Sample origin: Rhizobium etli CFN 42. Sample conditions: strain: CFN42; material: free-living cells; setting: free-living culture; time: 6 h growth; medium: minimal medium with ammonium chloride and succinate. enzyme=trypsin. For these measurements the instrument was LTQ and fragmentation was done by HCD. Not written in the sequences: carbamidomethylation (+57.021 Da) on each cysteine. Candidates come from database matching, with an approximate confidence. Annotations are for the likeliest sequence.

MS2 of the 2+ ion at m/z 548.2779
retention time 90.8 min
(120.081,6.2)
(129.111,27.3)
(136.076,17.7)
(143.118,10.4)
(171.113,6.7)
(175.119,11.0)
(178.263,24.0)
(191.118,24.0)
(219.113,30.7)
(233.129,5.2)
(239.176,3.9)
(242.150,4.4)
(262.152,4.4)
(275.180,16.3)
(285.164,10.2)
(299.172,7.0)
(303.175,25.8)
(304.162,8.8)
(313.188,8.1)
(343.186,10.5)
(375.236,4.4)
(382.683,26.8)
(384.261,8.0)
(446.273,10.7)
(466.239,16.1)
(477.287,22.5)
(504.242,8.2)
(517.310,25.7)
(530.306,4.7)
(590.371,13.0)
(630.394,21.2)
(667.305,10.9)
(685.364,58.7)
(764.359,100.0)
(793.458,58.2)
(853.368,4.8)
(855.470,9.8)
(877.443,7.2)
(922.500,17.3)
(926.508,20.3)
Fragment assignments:
imm F	120.08
imm Y	136.08
y1	175.12
a2	191.12
b2	219.11
y2	304.16
y6²⁺	382.68
y4	504.24
y5	667.31
y6	764.36
y7	877.44
Best match: AFIPYAEER, 0.99
PTMs: none
Formula: C51H74N12O15
Calculated monoisotopic mass: 1094.5397 Da
Explained intensity: 35%
Bonds covered: 6 of 8
Taxon: Rhizobium etli
Order not shown by the fragments: A1-F2, A6-E7